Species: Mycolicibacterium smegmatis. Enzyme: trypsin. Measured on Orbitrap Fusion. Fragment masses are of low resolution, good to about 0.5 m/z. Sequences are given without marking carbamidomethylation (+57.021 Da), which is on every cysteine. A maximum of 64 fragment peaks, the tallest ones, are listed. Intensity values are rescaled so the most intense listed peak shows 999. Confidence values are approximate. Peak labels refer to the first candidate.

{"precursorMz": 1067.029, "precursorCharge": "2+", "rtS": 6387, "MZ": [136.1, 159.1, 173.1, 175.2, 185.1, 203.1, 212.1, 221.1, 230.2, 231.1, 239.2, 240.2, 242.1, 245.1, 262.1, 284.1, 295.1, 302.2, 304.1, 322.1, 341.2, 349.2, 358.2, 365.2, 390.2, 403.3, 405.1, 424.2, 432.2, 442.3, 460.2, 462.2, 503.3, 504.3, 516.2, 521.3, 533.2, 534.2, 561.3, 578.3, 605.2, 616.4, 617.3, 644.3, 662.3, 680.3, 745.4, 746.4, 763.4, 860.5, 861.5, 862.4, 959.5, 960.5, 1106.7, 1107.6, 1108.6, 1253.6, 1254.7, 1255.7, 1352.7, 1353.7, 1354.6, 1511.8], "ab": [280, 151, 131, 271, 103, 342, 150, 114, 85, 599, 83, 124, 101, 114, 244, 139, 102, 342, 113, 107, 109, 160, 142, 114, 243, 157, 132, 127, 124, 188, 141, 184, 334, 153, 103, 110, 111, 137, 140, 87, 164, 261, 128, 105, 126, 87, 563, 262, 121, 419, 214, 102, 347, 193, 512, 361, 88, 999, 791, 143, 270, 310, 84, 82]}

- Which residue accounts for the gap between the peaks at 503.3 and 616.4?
  The spacing of 113.1 matches leucine or isoleucine (L/I), whose residue mass is 113.1.

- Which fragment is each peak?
  y1 +R 175.2 | y2 +S 262.1 | y3 +Q 390.2 | y4 +L 503.3 | y5 +I 616.4 | y6 +E 745.4 | y7 +D 860.5 | y8 +V 959.5 | y9 +F 1106.7 | y10 +F 1253.6 | y11 +V 1352.7 | b2 +TE 231.1 | b3 +A 302.2 | b4 +T 403.3 | b5 +G 460.2 | b7 +YG 680.3 | y2-NH3 245.1 | b3-H2O 284.1 | b5-H2O 442.3 | b6-H2O 605.2 | b7-H2O 662.3 | b8-H2O 763.4 | a2 203.1 | a5 432.2 | Y immonium 136.1 | y4 13C 504.3 | y5 13C 617.3 | y6 13C 746.4 | y7 13C 861.5 | y8 13C 960.5 | y9 13C 1107.6 | y10 13C 1254.7

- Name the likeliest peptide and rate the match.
  TEATGYGTVFFVDEILQSR - very strong

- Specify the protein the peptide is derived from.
  Glutamate dehydrogenase (MSMEI_5292, I7GFB9), residues 210 to 228.